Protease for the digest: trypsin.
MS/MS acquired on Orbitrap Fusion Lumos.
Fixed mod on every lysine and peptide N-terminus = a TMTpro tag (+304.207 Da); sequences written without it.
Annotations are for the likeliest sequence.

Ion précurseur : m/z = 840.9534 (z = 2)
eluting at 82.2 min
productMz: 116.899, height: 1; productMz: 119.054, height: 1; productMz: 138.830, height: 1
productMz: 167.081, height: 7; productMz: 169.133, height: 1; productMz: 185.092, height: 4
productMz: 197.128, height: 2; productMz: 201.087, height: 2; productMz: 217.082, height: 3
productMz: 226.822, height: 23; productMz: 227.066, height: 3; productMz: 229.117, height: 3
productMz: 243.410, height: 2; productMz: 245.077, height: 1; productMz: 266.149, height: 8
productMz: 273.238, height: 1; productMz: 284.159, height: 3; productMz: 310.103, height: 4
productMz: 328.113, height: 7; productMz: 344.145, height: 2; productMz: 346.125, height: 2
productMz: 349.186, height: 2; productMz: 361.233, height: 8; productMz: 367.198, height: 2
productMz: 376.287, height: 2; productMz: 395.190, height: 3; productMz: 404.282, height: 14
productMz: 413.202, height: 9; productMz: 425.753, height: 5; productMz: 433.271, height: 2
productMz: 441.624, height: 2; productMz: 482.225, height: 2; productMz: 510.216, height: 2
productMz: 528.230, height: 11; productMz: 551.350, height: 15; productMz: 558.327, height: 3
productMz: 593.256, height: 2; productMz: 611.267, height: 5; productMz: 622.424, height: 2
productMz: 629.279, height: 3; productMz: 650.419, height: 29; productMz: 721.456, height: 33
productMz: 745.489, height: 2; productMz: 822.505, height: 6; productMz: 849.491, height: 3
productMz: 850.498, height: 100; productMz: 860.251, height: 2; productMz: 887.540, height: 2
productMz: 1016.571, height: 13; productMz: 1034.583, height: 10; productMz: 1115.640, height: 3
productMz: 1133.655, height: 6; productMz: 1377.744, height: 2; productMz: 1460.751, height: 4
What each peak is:
mz,ion
404.28,b1
551.35,b2
650.42,b3
721.46,b4
850.50,b5
1034.58,b7
1133.66,b8
1016.57,b7-H2O
1115.64,b8-H2O
1460.75,b11-H2O
376.29,a1
622.42,a3
822.51,a5
167.08,int. PS-H2O
185.09,int. PS
201.09,int. AE
217.08,int. DT
227.07,int. ED-H2O
229.12,int. VE
245.08,int. ED
266.15,int. PSV-H2O
284.16,int. PSV
328.11,int. EDT-H2O
344.15,int. VED
346.13,int. EDT
413.20,int. EPSV
528.23,int. PSVED
629.28,int. PSVEDT
Possible sequences:
1) VFVAEPSVEDTIA | 99%
Modifications: only the fixed ones
Intensity explained: 79%
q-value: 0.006
Measured neutral mass: 1679.892 Da